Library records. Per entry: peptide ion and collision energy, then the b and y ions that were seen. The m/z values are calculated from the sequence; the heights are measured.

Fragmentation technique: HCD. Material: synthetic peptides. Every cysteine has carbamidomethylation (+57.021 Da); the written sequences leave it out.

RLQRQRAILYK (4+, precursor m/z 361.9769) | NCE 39
147.113	310	y1
270.192	200	b2
277.680	130	b4²⁺
280.175	999	b6³⁺
303.854	659	b7³⁺
304.194	250	y5²⁺
310.176	180	y2
341.549	390	b8³⁺
341.709	130	b5²⁺
379.244	60	b9³⁺
398.251	170	b3
419.760	150	b6²⁺
423.260	40	y3
446.274	70	y7²⁺
455.278	240	b7²⁺
511.820	300	b8²⁺
568.362	60	b9²⁺
607.381	10	y5
682.411	50	b5

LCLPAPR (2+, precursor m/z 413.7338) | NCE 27
175.119	20	y1
220.634	40	y4²⁺
272.172	30	y2
274.122	480	b2
277.176	20	y5²⁺
343.209	20	y3
387.206	40	b3
440.262	999	y4
553.346	569	y5
713.376	180	y6

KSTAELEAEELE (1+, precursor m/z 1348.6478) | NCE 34
148.060	40	y1
216.134	70	b2
261.145	50	y2
317.182	80	b3
388.219	200	b4
517.262	699	b5
630.346	909	b6
759.388	999	b7
830.425	849	b8
832.393	30	y7
959.468	829	b9
1088.511	919	b10
1201.595	410	b11

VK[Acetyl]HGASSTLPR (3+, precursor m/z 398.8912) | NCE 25
136.589	50	y2²⁺
175.119	120	y1
193.132	40	y3²⁺
204.124	50	b3²⁺
232.634	100	b4²⁺
243.655	50	y4²⁺
268.153	220	b5²⁺
270.181	50	b2
272.172	999	y2
287.171	50	y5²⁺
311.669	190	b6²⁺
330.687	20	y6²⁺
355.185	30	b7²⁺
385.256	559	y3
405.709	20	b8²⁺
407.240	110	b3
463.246	80	y9²⁺
464.262	130	b4
486.303	719	y4
535.299	300	b5
548.299	280	y10²⁺
573.336	480	y5
622.331	170	b6
660.367	330	y6
709.363	60	b7
731.405	20	y7
788.426	60	y8
810.410	90	b8

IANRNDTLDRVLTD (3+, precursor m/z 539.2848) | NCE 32
134.045	230	y1
185.128	120	b2
235.092	220	y2
342.675	40	b6²⁺
393.199	30	b7²⁺
569.315	20	b5
585.305	220	b10²⁺
603.346	80	y5
634.839	270	b11²⁺
659.341	30	y11²⁺
684.342	110	b6
691.381	430	b12²⁺
716.363	440	y12²⁺
718.373	270	y6
741.905	140	b13²⁺
751.882	999	y13²⁺
785.390	110	b7
831.457	200	y7
932.505	50	y8
1013.501	30	b9

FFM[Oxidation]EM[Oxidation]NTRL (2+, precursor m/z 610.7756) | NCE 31
132.102	50	y1
288.203	170	y2
295.144	490	b2
389.251	190	y3
442.180	270	b3
463.707	609	y7²⁺
503.294	310	y4
537.241	529	y8²⁺
545.228	80	b8²⁺
571.222	60	b4
650.329	420	y5
779.372	999	y6
926.407	949	y7
1073.475	100	y8

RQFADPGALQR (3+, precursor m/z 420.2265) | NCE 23
175.119	50	y1
208.634	30	y3²⁺
244.153	20	y4²⁺
252.140	40	b4²⁺
285.167	70	b2
303.178	120	y2
309.653	50	b5²⁺
321.190	999	y6²⁺
358.180	50	b6²⁺
378.704	50	y7²⁺
386.690	60	b7²⁺
414.222	60	y8²⁺
416.262	240	y3
422.209	30	b8²⁺
432.235	200	b3
487.299	200	y4
503.272	150	b4
544.320	430	y5
618.299	989	b5
641.373	390	y6
756.400	40	y7
772.374	150	b7
843.411	70	b8

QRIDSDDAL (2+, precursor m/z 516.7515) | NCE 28
132.102	450	y1
203.139	180	y2
285.167	50	b2
358.172	40	b6²⁺
398.251	30	b3
415.686	340	b7²⁺
433.193	20	y4
451.204	60	b8²⁺
513.278	100	b4
600.310	40	b5
715.337	140	b6
830.364	999	b7
901.401	709	b8

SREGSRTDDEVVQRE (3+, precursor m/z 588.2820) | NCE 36
148.060	64	y1
244.140	51	b2
304.162	64	y2
337.172	128	b6²⁺
432.220	154	y3
445.210	756	b8²⁺
502.723	999	b9²⁺
531.289	359	y4
567.245	359	b10²⁺
616.779	333	b11²⁺
630.357	243	y5
666.313	205	b12²⁺
667.321	128	y11²⁺
695.831	205	y12²⁺
730.342	192	b13²⁺
759.400	474	y6
760.353	307	y13²⁺
874.427	295	y7

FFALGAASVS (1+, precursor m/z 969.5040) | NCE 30
205.118	30	y2
292.150	20	y3
295.144	559	b2
363.187	20	y4
366.181	999	b3
479.265	100	b4
536.287	130	b5
604.330	40	y7
607.324	320	b6
675.367	20	y8
678.361	140	b7
765.393	50	b8
864.461	10	b9

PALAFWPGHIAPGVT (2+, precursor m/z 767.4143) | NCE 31
110.071	50	imm. H
120.066	120	y1
169.097	969	b2
219.134	100	y2
276.155	30	y3
282.181	809	b3
353.218	739	b4
373.208	999	y4
444.245	240	y5
489.253	150	b9²⁺
500.287	360	b5
545.795	90	b10²⁺
581.314	130	b11²⁺
591.309	100	y11²⁺
686.366	260	b6
694.388	110	y7
707.885	30	b14²⁺
751.410	60	y8
783.419	30	b7
848.462	639	y9
977.499	190	b9
1034.542	330	y10
1090.583	160	b10
1161.620	450	b11
1181.610	170	y11
1252.647	120	y12
1315.695	30	b13
1365.731	50	y13
1436.769	40	y14

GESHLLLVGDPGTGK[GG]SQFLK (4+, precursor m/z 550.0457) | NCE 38
147.113	250	y1
187.071	70	b2
204.136	20	y3²⁺
260.197	140	y2
262.627	10	b5²⁺
319.169	20	b6²⁺
407.265	110	y3
411.162	150	b4
511.785	40	y8²⁺
524.246	440	b5
535.324	50	y4
540.296	30	y9²⁺
588.822	999	y10²⁺
622.356	240	y5
637.330	679	b6
646.336	30	y11²⁺
674.846	30	y12²⁺
724.381	20	y13²⁺
750.414	400	b7
849.483	20	b8
864.494	50	y6
921.515	180	y7
1021.531	20	b10
1022.563	90	y8
1079.584	170	y9
1176.637	110	y10

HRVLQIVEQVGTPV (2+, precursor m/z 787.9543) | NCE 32
215.139	999	y2
294.167	20	b2
316.187	50	y3
423.769	140	b7²⁺
488.290	150	b8²⁺
506.320	40	b4
552.320	390	b9²⁺
601.854	100	b10²⁺
630.365	120	b11²⁺
634.378	80	b5
680.888	50	b12²⁺
747.462	120	b6
846.531	150	b7
975.573	170	b8
1103.632	150	b9
1202.700	110	b10
1259.722	100	b11
1360.770	200	b12